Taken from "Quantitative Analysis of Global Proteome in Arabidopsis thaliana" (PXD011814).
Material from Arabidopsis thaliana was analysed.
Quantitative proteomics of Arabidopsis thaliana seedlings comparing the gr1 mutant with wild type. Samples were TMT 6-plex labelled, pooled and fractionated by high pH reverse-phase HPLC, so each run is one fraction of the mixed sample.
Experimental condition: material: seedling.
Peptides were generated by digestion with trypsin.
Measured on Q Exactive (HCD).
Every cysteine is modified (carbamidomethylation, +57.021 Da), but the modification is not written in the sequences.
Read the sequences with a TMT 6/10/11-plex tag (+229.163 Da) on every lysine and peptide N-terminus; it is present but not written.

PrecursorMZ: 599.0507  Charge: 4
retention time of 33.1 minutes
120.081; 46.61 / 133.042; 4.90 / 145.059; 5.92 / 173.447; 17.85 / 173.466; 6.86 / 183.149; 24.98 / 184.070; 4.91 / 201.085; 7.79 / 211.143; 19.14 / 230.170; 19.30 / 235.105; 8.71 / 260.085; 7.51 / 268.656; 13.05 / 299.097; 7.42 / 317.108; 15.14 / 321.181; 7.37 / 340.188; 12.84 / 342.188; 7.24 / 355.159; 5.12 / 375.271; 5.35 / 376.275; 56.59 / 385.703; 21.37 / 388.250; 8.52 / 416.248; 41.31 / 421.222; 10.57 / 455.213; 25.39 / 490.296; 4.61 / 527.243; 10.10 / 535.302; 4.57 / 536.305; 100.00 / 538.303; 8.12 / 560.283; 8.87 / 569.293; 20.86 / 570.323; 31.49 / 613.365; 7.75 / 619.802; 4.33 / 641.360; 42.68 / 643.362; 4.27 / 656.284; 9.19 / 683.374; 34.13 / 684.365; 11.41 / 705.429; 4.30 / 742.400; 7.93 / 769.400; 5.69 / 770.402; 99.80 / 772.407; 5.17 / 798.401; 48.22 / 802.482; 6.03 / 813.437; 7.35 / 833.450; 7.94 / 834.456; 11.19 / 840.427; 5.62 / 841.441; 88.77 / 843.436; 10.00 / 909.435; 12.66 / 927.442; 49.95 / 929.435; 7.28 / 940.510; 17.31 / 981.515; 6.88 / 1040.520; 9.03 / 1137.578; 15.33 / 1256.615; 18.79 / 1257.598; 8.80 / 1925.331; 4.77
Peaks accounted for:
imm(F) 120.08
imm(C(cam)) 133.04
internal GS 145.06
internal PL-CO 183.15
internal AE 201.09
internal PL 211.14
tag ion 230.17
internal SGD 260.09
y2²⁺ 268.66
internal GSGD 317.11
internal PLE 340.19
y3²⁺ 342.19
internal PGAE 355.16
y1 376.28
a1 388.25
b1 416.25
internal DPLE 455.21
y2 536.31
y7-H2O²⁺ 560.28
y7²⁺ 569.29
b3 570.32
a4 613.37
b4 641.36
y3 683.37
b5 770.40
y4 798.40
b6 841.44
y5-H2O 909.44
y5 927.44
b7 940.51
y6 1040.52
y7 1137.58
b11 1256.62
Shortlist:
* WPGAEAVGSGDPLEDFCK, probability 99%
Modifications: only the fixed ones | Formula: C101[13C]8H163N23[15N]2O33S | Monoisotopic mass: 2392.1775 Da | Precursor mass error: -1.6 ppm | Intensity explained: 79%